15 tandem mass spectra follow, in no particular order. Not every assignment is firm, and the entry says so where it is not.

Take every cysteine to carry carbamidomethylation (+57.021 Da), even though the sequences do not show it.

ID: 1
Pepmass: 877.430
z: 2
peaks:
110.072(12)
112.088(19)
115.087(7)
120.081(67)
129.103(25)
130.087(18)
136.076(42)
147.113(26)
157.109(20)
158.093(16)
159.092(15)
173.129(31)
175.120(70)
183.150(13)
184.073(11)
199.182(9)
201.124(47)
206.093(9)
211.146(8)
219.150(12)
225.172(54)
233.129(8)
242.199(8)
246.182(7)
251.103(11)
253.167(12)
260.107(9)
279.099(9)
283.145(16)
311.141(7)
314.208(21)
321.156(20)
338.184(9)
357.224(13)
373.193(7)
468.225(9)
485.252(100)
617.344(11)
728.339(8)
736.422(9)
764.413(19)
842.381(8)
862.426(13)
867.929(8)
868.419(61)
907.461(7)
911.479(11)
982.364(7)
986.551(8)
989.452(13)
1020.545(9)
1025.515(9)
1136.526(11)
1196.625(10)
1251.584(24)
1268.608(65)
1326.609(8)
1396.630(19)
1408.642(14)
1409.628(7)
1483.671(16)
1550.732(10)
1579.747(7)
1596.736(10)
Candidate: RISPYFFNAGDFYR at M+1
Estimated confidence: 99%
Molecular formula: C84H113N21O21
Species: Neurospora crassa
Measured neutral mass: 1752.845 Da (M+1 peak)
Fragment ions:
m/z 112.09: Imm-R-NH3
m/z 120.08: Imm-F
m/z 136.08: Imm-Y
m/z 157.11: y1-H2O
m/z 158.09: y1-NH3
m/z 173.13: internal IS-CO
m/z 175.12: y1
m/z 201.12: internal IS
m/z 242.20: a2
m/z 253.17: b2-NH3
m/z 283.15: internal YF-CO
m/z 311.14: internal YF
m/z 321.16: y2-NH3
m/z 338.18: y2
m/z 357.22: b3
m/z 468.23: y3-NH3
m/z 485.25: y3
m/z 617.34: b5
m/z 728.34: y6
m/z 764.41: b6
m/z 842.38: y7
m/z 867.93: precursor-H2O++
m/z 868.42: precursor-NH3++
m/z 911.48: b7
m/z 989.45: y8
m/z 1025.52: b8
m/z 1136.53: y9
m/z 1251.58: b11-NH3
m/z 1268.61: b11
m/z 1396.63: y11
m/z 1483.67: y12
m/z 1596.74: y13

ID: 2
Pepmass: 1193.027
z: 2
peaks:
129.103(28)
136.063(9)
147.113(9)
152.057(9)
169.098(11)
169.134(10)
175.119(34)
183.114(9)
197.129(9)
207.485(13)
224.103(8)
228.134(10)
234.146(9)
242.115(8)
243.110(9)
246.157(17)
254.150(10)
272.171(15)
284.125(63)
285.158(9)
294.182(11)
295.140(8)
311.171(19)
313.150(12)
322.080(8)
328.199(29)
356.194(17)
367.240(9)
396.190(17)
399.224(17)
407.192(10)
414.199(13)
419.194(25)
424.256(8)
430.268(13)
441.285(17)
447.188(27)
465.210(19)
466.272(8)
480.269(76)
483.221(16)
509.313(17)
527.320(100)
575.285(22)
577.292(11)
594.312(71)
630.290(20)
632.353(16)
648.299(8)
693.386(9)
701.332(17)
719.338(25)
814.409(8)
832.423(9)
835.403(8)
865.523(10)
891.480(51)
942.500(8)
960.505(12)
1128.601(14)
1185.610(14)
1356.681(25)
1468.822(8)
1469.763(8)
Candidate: S[Phospho]ATATSFAIGNGPAS[Phospho]PTVNPHAR at M+1
Estimated confidence: 70%
Could also be: SAT[Phospho]ATSFAIGNGPAS[Phospho]PTVNPHAR at M+1 (confidence 10%); SATAT[Phospho]SFAIGNGPAS[Phospho]PTVNPHAR at M+1 (confidence 10%); SATATS[Phospho]FAIGNGPAS[Phospho]PTVNPHAR at M+1 (confidence 5%)
The peaks do not settle the modification site.
Species: Neurospora crassa
Measured neutral mass: 2384.039 Da (M+1 peak)
Fragment ions under the best match:
m/z 175.12: y1
m/z 242.12: b3-H3PO4
m/z 246.16: y2
m/z 285.16: internal IGN
m/z 311.17: internal VNP
m/z 313.15: b4-H3PO4
m/z 322.08: b3-H2O
m/z 356.19: internal AIGN
m/z 407.19: internal ATSF
m/z 414.20: b5-H3PO4
m/z 480.27: y4
m/z 577.29: y5-NH3
m/z 594.31: y5
m/z 648.30: b7-H3PO4
m/z 693.39: y6
m/z 719.34: b8-H3PO4
m/z 832.42: b9-H3PO4
m/z 891.48: y8
m/z 960.51: y9-H3PO4
m/z 1128.60: y11-H3PO4
m/z 1185.61: y12-H3PO4
m/z 1356.68: y14-H3PO4
m/z 1469.76: y15-H3PO4

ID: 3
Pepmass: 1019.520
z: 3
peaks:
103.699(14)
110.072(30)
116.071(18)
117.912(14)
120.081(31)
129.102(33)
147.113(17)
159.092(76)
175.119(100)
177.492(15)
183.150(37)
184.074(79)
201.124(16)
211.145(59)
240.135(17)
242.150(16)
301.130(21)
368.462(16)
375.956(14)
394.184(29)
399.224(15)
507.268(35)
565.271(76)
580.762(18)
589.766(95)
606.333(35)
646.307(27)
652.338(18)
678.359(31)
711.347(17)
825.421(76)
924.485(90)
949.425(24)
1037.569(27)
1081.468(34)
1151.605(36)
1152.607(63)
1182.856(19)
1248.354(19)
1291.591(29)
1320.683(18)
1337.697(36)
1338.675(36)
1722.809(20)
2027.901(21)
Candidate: NAAHLVNMDDPLVVEVWNIVFIQFDR at M+2
Estimated confidence: 85%
Could also be: NAAHLVNMDDPLVVEVWN[Deamidated]IVFIQFDR at M+1 (confidence 15%)
The 1 Da shift has two readings: isotope or deamidation.
Molecular formula: C140H212N36O39S
Species: Neurospora crassa
Measured neutral mass: 3055.538 Da (M+2 peak)
Fragment ions under the best match:
m/z 110.07: Imm-H
m/z 120.08: Imm-F
m/z 159.09: Imm-W
m/z 175.12: y1
m/z 183.15: internal PL-CO
m/z 211.15: internal PL
m/z 242.15: internal IQ
m/z 301.13: internal WN
m/z 394.18: b4
m/z 507.27: b5
m/z 565.27: y4
m/z 580.76: b11-H2O++
m/z 589.77: b11++
m/z 606.33: b6
m/z 646.31: b12++
m/z 678.36: y5
m/z 825.42: y6
m/z 924.49: y7
m/z 949.43: b9-NH3
m/z 1037.57: y8
m/z 1081.47: b10
m/z 1151.61: y9
m/z 1152.61: y9 isotope
m/z 1291.59: b12
m/z 1320.68: y10-NH3
m/z 1337.70: y10

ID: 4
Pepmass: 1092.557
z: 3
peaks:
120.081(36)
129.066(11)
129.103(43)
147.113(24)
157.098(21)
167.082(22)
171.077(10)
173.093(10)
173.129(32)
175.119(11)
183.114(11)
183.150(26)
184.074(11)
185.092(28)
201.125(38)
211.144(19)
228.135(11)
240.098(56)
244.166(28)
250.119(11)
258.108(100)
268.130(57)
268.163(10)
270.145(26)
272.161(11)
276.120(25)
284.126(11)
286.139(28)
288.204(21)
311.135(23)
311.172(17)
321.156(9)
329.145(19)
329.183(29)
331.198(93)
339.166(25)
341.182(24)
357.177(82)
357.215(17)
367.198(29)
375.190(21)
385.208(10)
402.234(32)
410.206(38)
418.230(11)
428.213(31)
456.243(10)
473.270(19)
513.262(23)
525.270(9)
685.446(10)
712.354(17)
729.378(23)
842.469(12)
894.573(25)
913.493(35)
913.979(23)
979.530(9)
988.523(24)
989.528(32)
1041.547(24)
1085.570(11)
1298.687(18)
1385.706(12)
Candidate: SSTVAPSTVQFSPSSLALQSFATHLQQAAPSK at M+2
Estimated confidence: 50%
Could also be: SSTVAPSTVQ[Deamidated]FSPSSLALQSFATHLQQAAPSK at M+1 (confidence 35%); SSTVAPSTVQFSPSSLALQ[Deamidated]SFATHLQQAAPSK at M+1 (confidence 5%)
The 1 Da shift has two readings: isotope or deamidation.
Species: Neurospora crassa
Measured neutral mass: 3274.649 Da (M+2 peak)
Fragment ions under the best match:
m/z 120.08: Imm-F
m/z 129.10: y1-H2O
m/z 147.11: y1
m/z 157.10: y3-H2O++
m/z 167.08: internal PS-H2O
m/z 173.09: internal AT
m/z 173.13: internal TV-CO
m/z 183.11: internal TV-H2O
m/z 185.09: internal PS
m/z 201.13: internal TV
m/z 228.14: y5-H2O++
m/z 258.11: b3-H2O
m/z 268.13: internal PST-H2O
m/z 268.16: internal VAP
m/z 272.16: internal TVA
m/z 276.12: b3
m/z 286.14: internal PST
m/z 311.17: internal TVQ-H2O
m/z 329.18: internal TVQ
m/z 331.20: y3
m/z 357.18: b4-H2O
m/z 375.19: b4
m/z 385.21: y4-NH3
m/z 402.23: y4
m/z 428.21: b5-H2O
m/z 456.24: y5-NH3
m/z 473.27: y5
m/z 513.26: internal PSTVQ
m/z 525.27: b6-H2O
m/z 712.35: y7-NH3
m/z 729.38: y7
m/z 842.47: y8
m/z 979.53: y9
m/z 1041.55: y20++
m/z 1298.69: y12
m/z 1385.71: y13

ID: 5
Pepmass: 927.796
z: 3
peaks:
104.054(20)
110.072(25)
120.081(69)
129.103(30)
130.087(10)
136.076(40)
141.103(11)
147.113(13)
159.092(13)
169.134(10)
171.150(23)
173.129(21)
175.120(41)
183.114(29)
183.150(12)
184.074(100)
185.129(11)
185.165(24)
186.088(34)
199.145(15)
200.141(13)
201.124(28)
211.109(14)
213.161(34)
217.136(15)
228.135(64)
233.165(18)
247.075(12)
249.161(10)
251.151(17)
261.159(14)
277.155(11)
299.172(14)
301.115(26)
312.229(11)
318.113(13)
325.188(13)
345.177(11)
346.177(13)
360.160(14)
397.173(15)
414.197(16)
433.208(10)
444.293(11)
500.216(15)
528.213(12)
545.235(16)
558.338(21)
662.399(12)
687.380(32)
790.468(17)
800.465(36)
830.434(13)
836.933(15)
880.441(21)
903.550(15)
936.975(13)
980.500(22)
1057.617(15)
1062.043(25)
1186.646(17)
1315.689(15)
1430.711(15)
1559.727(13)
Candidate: INADMLYSLSLEDEEEKLENGLVR at M+1
Estimated confidence: 99%
Molecular formula: C119H194N30O44S
Species: Neurospora crassa
Measured neutral mass: 2780.366 Da (M+1 peak)
Fragment ions:
m/z 104.05: Imm-M
m/z 136.08: Imm-Y
m/z 173.13: internal SL-CO
m/z 175.12: y1
m/z 183.11: internal SL-H2O
m/z 185.17: internal LV-CO
m/z 186.09: internal NA
m/z 200.14: a2
m/z 201.12: internal SL
m/z 211.11: b2-NH3
m/z 213.16: internal LV
m/z 228.14: b2
m/z 247.08: internal DM
m/z 249.16: internal LY-CO
m/z 277.16: internal LY
m/z 299.17: b3
m/z 301.12: internal NAD
m/z 318.11: internal ADM
m/z 360.16: internal DML
m/z 397.17: b4-NH3
m/z 414.20: b4
m/z 444.29: y4
m/z 528.21: b5-NH3
m/z 545.24: b5
m/z 558.34: y5
m/z 687.38: y6
m/z 800.47: y7
m/z 836.93: y14++
m/z 880.44: y15++
m/z 936.98: y16++
m/z 980.50: y17++
m/z 1057.62: y9
m/z 1062.04: y18++
m/z 1186.65: y10
m/z 1315.69: y11
m/z 1430.71: y12

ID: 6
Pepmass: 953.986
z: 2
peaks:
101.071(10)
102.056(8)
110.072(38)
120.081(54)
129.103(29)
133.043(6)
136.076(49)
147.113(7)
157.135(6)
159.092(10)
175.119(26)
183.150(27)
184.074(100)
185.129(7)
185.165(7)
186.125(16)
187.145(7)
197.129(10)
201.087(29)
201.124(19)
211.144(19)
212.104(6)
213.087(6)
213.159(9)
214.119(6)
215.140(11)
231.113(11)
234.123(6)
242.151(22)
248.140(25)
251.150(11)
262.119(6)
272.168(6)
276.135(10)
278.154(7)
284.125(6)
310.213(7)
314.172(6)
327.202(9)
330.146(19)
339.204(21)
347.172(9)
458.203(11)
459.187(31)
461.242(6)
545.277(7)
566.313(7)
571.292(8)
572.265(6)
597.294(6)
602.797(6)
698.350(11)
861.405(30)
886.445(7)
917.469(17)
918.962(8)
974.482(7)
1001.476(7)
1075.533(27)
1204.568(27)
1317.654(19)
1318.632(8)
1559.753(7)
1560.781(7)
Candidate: QFAELLETLYTSFTSR at M+1
Estimated confidence: 99%
Molecular formula: C87H132N20O28
Species: Neurospora crassa
Measured neutral mass: 1905.957 Da (M+1 peak)
Fragment ions:
m/z 101.07: a1
m/z 102.06: Imm-E
m/z 120.08: Imm-F
m/z 136.08: Imm-Y
m/z 175.12: y1
m/z 187.15: internal TL-CO
m/z 197.13: internal TL-H2O
m/z 201.09: internal AE
m/z 215.14: internal TL
m/z 248.14: a2
m/z 276.14: b2
m/z 314.17: internal AEL
m/z 330.15: b3-NH3
m/z 347.17: b3
m/z 458.20: b4-H2O
m/z 459.19: b4-NH3
m/z 571.29: b5-H2O
m/z 572.27: b5-NH3
m/z 597.29: y5
m/z 602.80: y10++
m/z 698.35: y6
m/z 861.41: y7
m/z 974.48: y8
m/z 1075.53: y9
m/z 1204.57: y10
m/z 1317.65: y11

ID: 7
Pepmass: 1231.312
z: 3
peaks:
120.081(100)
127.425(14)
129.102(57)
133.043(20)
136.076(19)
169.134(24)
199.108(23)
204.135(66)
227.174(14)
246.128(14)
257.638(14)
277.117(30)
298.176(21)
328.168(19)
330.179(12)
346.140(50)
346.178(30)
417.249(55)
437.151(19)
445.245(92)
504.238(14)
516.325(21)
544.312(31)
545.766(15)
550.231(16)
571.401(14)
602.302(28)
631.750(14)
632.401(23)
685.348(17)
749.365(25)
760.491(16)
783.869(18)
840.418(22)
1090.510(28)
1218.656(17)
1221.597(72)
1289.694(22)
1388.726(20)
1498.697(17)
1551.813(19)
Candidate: VPTFVGADGYTLFECIAIAIYVASQNEKTTLLGK at M+2
Estimated confidence: 90%
Molecular formula: C169H265N39O51S
Species: Neurospora crassa
Measured neutral mass: 3690.914 Da (M+2 peak)
Fragment ions:
m/z 120.08: Imm-F
m/z 129.10: y1-H2O
m/z 133.04: Imm-C(cam)
m/z 136.08: Imm-Y
m/z 169.13: a2
m/z 199.11: internal PT
m/z 204.14: y2
m/z 227.17: internal LL
m/z 277.12: internal FE
m/z 298.18: b3
m/z 346.18: internal PTF
m/z 417.25: a4
m/z 437.15: internal FEC
m/z 445.25: b4
m/z 544.31: b5
m/z 550.23: internal LFEC
m/z 632.40: y6
m/z 760.49: y7
m/z 1090.51: b11-H2O
m/z 1218.66: y11
m/z 1221.60: b12
m/z 1289.69: y12
m/z 1551.81: y14

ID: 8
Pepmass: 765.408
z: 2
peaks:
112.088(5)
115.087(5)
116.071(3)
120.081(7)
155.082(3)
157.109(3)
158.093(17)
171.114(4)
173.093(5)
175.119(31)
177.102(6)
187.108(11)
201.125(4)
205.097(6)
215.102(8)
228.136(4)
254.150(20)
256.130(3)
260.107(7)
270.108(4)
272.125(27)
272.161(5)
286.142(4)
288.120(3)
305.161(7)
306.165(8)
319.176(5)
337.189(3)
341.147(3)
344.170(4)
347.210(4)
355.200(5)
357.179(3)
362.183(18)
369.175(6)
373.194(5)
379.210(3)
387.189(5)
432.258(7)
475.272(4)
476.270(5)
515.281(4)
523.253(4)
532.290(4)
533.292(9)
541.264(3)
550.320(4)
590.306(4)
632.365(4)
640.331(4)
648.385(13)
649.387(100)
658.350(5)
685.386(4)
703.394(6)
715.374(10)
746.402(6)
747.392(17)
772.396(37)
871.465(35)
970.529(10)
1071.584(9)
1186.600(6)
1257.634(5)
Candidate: ATVADTVVGGPELGSR at M+1
Estimated confidence: 99%
Molecular formula: C64H109N19O24
Species: Neurospora crassa
Measured neutral mass: 1528.801 Da (M+1 peak)
Fragment ions:
m/z 112.09: Imm-R-NH3
m/z 155.08: b2-H2O
m/z 157.11: y1-H2O
m/z 158.09: y1-NH3
m/z 173.09: b2
m/z 175.12: y1
m/z 254.15: b3-H2O
m/z 270.11: internal ADT-H2O
m/z 272.16: b3
m/z 286.14: internal VAD
m/z 288.12: internal ADT
m/z 319.18: y3
m/z 341.15: internal GGPE
m/z 387.19: internal TVAD
m/z 432.26: y4
m/z 541.26: b6-H2O
m/z 640.33: b7-H2O
m/z 658.35: b7
m/z 715.37: y7
m/z 772.40: y8
m/z 871.47: b10
m/z 970.53: y10
m/z 1071.58: y11
m/z 1186.60: y12
m/z 1257.63: y13

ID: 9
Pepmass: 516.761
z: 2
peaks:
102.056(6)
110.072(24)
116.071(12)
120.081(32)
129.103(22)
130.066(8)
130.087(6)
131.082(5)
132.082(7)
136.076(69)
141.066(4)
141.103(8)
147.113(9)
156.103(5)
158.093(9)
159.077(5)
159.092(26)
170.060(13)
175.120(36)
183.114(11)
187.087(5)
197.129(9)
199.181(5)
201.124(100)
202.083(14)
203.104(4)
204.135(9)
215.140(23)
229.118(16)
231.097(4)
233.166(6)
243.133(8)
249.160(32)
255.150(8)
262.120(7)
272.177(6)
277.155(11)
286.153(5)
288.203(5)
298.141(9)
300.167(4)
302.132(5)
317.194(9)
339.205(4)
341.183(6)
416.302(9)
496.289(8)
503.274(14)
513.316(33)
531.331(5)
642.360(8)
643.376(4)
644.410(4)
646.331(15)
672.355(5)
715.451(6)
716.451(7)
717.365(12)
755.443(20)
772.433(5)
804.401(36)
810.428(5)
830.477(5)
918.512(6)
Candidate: DLSAE[Methyl]WAAR
Estimated confidence: 90%
Molecular formula: C45H69N13O15
Species: Neurospora crassa
Measured neutral mass: 1031.507 Da
Fragment ions:
m/z 158.09: y1-NH3
m/z 159.09: Imm-W
m/z 175.12: y1
m/z 201.12: a2
m/z 229.12: b2
m/z 298.14: b3-H2O
m/z 300.17: y3-NH3
m/z 317.19: y3
m/z 503.27: y4
m/z 646.33: y5
m/z 717.37: y6
m/z 804.40: y7

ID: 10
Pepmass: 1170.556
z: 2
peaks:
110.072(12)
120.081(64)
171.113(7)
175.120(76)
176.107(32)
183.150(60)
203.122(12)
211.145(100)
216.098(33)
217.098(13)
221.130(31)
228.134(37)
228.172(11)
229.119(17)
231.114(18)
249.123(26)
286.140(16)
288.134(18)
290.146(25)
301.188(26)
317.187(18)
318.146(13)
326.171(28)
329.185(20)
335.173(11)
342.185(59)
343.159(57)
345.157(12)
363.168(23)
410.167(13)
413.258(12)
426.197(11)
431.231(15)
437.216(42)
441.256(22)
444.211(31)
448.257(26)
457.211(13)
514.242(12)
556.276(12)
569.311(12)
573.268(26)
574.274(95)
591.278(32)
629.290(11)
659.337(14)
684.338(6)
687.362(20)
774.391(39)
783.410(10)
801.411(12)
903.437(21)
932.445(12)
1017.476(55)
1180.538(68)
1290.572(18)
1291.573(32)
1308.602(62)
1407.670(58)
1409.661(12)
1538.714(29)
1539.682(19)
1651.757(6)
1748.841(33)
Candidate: FTGGLDPLMVQYNESIHFDR at M+1
Estimated confidence: 99%
Molecular formula: C105H155N27O32S
Species: Neurospora crassa
Measured neutral mass: 2339.097 Da (M+1 peak)
Fragment ions:
m/z 110.07: Imm-H
m/z 120.08: Imm-F
m/z 171.11: internal GL
m/z 175.12: y1
m/z 183.15: internal PL-CO
m/z 211.15: internal PL
m/z 216.10: internal TGG
m/z 221.13: a2
m/z 228.13: internal VQ
m/z 229.12: internal LD
m/z 231.11: b2-H2O
m/z 249.12: b2
m/z 286.14: internal GLD
m/z 288.13: b3-H2O
m/z 290.15: y2
m/z 326.17: internal LDP
m/z 329.19: internal TGGL
m/z 335.17: a4
m/z 342.19: internal PLM
m/z 343.16: internal GGLD
m/z 345.16: b4-H2O
m/z 363.17: b4
m/z 437.22: y3
m/z 441.26: internal PLMV
m/z 444.21: internal NESI
m/z 457.21: internal DPLM
m/z 569.31: internal PLMVQ
m/z 573.27: b6-H2O
m/z 574.27: y4
m/z 591.28: b6
m/z 687.36: y5
m/z 774.39: y6
m/z 783.41: b8-H2O
m/z 801.41: b8
m/z 903.44: y7
m/z 932.45: b9
m/z 1017.48: y8
m/z 1180.54: y9
m/z 1290.57: y10-H2O
m/z 1291.57: y10-NH3
m/z 1308.60: y10
m/z 1407.67: y11
m/z 1538.71: y12
m/z 1748.84: y14

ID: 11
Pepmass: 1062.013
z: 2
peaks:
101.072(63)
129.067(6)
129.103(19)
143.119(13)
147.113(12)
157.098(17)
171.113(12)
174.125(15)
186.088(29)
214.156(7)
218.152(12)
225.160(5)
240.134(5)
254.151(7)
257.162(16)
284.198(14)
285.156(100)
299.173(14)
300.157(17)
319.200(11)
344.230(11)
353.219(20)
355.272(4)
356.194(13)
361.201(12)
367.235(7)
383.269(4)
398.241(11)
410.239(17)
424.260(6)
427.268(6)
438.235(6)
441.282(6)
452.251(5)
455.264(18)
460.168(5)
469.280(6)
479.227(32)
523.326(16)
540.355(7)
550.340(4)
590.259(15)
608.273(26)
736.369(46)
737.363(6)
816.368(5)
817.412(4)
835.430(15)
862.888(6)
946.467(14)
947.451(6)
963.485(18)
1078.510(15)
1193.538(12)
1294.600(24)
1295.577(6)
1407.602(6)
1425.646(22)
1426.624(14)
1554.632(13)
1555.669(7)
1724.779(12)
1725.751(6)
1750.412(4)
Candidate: VGQLGLEMTDDQVKECTAK at M+1
Estimated confidence: 99%
Molecular formula: C87H148N24O33S2
Species: Neurospora crassa
Measured neutral mass: 2122.011 Da (M+1 peak)
Fragment ions:
m/z 101.07: Imm-Q
m/z 129.10: a2
m/z 143.12: internal LG-CO
m/z 147.11: y1
m/z 157.10: b2
m/z 171.11: internal LG
m/z 186.09: internal GQ
m/z 218.15: y2
m/z 257.16: a3
m/z 284.20: internal LGL
m/z 285.16: b3
m/z 299.17: internal GQL
m/z 300.16: internal GLE
m/z 319.20: y3
m/z 356.19: internal GQLG
m/z 398.24: b4
m/z 427.27: a5
m/z 438.24: b5-NH3
m/z 455.26: b5
m/z 460.17: internal TDDQ
m/z 479.23: y4
m/z 550.34: b6-H2O
m/z 590.26: y5-H2O
m/z 608.27: y5
m/z 736.37: y6
m/z 817.41: y7-H2O
m/z 835.43: y7
m/z 862.89: y15++
m/z 946.47: y8-NH3
m/z 963.49: y8
m/z 1078.51: y9
m/z 1193.54: y10
m/z 1294.60: y11
m/z 1407.60: y12-H2O
m/z 1425.65: y12
m/z 1724.78: y15

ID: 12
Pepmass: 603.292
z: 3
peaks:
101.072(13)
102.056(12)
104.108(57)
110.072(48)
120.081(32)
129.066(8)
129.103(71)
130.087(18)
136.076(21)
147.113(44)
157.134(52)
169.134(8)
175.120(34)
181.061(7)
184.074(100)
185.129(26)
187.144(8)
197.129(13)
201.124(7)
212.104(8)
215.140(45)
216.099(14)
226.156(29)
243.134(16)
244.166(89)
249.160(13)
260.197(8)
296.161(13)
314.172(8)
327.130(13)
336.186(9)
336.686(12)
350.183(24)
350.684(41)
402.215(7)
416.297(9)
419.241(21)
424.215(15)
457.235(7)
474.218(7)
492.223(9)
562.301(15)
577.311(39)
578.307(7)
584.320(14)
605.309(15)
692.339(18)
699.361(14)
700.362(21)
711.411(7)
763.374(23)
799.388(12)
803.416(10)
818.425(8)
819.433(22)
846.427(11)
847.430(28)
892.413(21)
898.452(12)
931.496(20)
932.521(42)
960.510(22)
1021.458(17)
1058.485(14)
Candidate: ELVGVN[Deamidated]HCVGHIEMGR
Estimated confidence: 55%
Could also be: ELVGVNHCVGHIEMGR at M+1 (confidence 25%); anything else (confidence 20%)
The 1 Da shift has two readings: isotope or deamidation.
Measured neutral mass: 1806.854 Da
Fragment ions under the best match:
m/z 102.06: a1
m/z 110.07: Imm-H
m/z 175.12: y1
m/z 215.14: a2
m/z 243.13: b2
m/z 474.22: y4-H2O
m/z 492.22: y4
m/z 605.31: y5
m/z 799.39: y7
m/z 898.45: y8
m/z 1058.49: y9

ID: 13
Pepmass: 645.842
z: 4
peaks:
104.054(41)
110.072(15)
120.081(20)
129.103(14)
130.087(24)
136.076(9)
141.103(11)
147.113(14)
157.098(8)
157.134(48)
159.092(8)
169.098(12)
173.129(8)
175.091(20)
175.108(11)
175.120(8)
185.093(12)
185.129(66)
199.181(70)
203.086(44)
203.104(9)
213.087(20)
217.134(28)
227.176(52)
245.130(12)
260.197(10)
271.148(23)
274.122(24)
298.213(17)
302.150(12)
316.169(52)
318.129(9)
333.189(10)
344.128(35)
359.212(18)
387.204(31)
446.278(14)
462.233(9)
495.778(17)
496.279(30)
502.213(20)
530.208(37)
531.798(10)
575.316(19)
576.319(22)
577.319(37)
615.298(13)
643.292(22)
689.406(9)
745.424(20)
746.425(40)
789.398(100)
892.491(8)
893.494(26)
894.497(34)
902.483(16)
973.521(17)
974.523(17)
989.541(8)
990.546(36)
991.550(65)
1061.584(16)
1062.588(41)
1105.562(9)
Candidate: IVEFETHFDRFRLEKPTTWK at M+1
Estimated confidence: 80%
Could also be: anything else (confidence 20%)
Measured neutral mass: 2579.339 Da (M+1 peak)
Fragment ions:
m/z 110.07: Imm-H
m/z 120.08: Imm-F
m/z 129.10: y1-H2O
m/z 130.09: y1-NH3
m/z 147.11: y1
m/z 159.09: Imm-W
m/z 316.17: y2-NH3
m/z 333.19: y2
m/z 575.32: y13+++
m/z 789.40: b12++

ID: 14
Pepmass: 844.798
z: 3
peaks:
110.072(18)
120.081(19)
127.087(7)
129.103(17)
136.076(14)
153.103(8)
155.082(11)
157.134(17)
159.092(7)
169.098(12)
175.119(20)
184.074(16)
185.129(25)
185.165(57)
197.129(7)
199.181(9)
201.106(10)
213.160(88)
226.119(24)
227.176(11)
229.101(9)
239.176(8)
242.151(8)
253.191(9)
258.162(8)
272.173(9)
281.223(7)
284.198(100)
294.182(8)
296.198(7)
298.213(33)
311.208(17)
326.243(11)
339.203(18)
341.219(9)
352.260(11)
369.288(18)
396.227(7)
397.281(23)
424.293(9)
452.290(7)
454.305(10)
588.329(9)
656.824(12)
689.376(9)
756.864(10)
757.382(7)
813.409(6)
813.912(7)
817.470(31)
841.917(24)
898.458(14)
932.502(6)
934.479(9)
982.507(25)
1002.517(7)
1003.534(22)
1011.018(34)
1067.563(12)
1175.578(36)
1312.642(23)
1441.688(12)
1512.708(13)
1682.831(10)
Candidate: VLALLGPAIGLAEHGDADKTGGLWR at M+2
Estimated confidence: 99%
Molecular formula: C114H184N32O33
Species: Neurospora crassa
Measured neutral mass: 2531.372 Da (M+2 peak)
Fragment ions:
m/z 110.07: Imm-H
m/z 127.09: internal GP-CO
m/z 155.08: internal GP
m/z 157.13: internal LA-CO
m/z 159.09: Imm-W
m/z 169.10: internal PA
m/z 175.12: y1
m/z 185.13: internal LA
m/z 185.17: a2
m/z 199.18: internal LL-CO
m/z 213.16: b2
m/z 226.12: internal GPA
m/z 227.18: internal LL
m/z 242.15: internal AIG
m/z 284.20: b3
m/z 298.21: internal LAL
m/z 339.20: internal LGPA
m/z 369.29: a4
m/z 397.28: b4
m/z 452.29: internal PAIGL
m/z 588.33: y5
m/z 656.82: y12++
m/z 689.38: y6
m/z 756.86: y14++
m/z 813.41: y15++
m/z 813.91: y15++ isotope
m/z 817.47: y7
m/z 841.92: y16++
m/z 898.46: y17++
m/z 932.50: y8
m/z 982.51: y19++
m/z 1003.53: y9
m/z 1011.02: y20++
m/z 1067.56: y21++
m/z 1175.58: y11
m/z 1312.64: y12
m/z 1441.69: y13
m/z 1512.71: y14
m/z 1682.83: y16

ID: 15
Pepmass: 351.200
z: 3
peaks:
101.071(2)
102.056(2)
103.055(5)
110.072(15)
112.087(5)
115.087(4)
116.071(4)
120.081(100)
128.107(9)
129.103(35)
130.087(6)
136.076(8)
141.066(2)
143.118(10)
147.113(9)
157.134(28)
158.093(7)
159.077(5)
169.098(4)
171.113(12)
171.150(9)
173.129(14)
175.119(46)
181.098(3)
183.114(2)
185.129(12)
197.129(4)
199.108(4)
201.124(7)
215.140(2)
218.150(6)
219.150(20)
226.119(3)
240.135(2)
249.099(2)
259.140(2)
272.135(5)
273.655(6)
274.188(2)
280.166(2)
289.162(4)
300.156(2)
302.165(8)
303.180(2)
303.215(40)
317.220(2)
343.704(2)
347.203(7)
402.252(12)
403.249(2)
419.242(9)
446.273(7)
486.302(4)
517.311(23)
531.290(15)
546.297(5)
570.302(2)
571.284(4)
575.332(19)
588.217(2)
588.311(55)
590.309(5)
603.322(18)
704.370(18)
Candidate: FVVTGGADKR at M+2
Estimated confidence: 98%
Molecular formula: C46H76N14O14
Species: Neurospora crassa
Measured neutral mass: 1050.578 Da (M+2 peak)
Fragment ions:
m/z 112.09: Imm-R-NH3
m/z 120.08: Imm-F
m/z 158.09: y1-NH3
m/z 175.12: y1
m/z 219.15: a2
m/z 273.66: y5++
m/z 302.17: y6++
m/z 303.22: y2
m/z 546.30: y5
m/z 603.32: y6
m/z 704.37: y7

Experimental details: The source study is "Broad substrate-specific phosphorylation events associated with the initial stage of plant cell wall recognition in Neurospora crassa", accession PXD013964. The sample is from Neurospora crassa. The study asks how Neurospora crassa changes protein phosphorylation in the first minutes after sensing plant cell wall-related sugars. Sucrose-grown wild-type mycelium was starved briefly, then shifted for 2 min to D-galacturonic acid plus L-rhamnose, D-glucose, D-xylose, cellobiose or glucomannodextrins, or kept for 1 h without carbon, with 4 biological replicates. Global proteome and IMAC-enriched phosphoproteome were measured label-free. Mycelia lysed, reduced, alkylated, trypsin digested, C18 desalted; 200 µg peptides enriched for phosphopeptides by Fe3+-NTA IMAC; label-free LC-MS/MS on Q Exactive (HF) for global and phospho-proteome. Protease for the digest: trypsin.